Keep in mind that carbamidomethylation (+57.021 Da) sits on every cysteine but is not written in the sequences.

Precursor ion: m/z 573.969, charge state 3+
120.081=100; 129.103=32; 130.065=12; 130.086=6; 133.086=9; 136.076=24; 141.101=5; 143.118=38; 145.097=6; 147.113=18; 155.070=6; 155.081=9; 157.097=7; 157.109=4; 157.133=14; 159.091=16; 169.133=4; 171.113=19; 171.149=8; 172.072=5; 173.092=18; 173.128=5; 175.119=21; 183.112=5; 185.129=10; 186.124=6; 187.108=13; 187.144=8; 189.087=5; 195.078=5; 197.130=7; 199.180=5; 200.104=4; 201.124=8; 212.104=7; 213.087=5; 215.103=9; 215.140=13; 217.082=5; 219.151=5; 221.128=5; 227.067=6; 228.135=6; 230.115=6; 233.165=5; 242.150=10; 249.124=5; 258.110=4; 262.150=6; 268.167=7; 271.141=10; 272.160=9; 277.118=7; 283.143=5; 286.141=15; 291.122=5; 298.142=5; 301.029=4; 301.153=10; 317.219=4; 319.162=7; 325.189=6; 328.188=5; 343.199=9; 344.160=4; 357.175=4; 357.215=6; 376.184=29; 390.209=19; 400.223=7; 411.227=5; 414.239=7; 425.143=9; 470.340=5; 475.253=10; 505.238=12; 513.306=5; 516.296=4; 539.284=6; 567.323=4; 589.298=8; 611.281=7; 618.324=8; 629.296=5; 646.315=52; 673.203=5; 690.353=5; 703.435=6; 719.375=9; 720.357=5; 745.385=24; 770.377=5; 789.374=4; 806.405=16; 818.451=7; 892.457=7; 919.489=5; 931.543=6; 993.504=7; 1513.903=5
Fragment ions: 147.11 [y1 +K] | 319.16 [y3 +GD] | 376.18 [y4 +G] | 475.25 [y5 +V] | 589.30 [y6 +N] | 646.32 [y7 +G] | 745.39 [y8 +V] | 892.46 [y9 +F] | 993.50 [y10 +T] | 242.15 [b3 +GAI] | 343.20 [b4 +T] | 414.24 [b5 +A] | 513.31 [b6 +V] | 129.10 [y1-H2O] | 130.09 [y1-NH3] | 301.15 [y3-H2O] | 629.30 [y7-NH3] | 325.19 [b4-H2O] | 271.14 [int(VGN)] | 272.16 [int(TAV)] | 357.22 [int(AITA)] | 120.08 [Imm-F]
Top candidate: GAITAVVDTFVGNVGGDK
Certainty: very high, 99%
Elemental formula: C75H122N20O26
Bonds covered: 13 of 17
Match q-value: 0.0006
Protein's organism: Nitrospira moscoviensis
Precursor neutral mass: 1718.885 Da
Residues the ladder does not order: G1-I3, V7-D8, G16-D17

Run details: Taxon: Nitrospira moscoviensis. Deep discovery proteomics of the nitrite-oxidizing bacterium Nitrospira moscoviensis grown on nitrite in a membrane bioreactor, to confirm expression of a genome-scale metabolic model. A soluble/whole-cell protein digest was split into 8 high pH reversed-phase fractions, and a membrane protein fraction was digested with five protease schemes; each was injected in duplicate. Conditions of this sample: strain: M-1; genome: NZ_CP011801.1; material: cells; medium: NOB mineral salts medium with nitrite; setting: membrane bioreactor, steady state; extract: membrane protein fraction (DDM solubilised). Protein digestion was performed with trypsin. Measured on Q Exactive.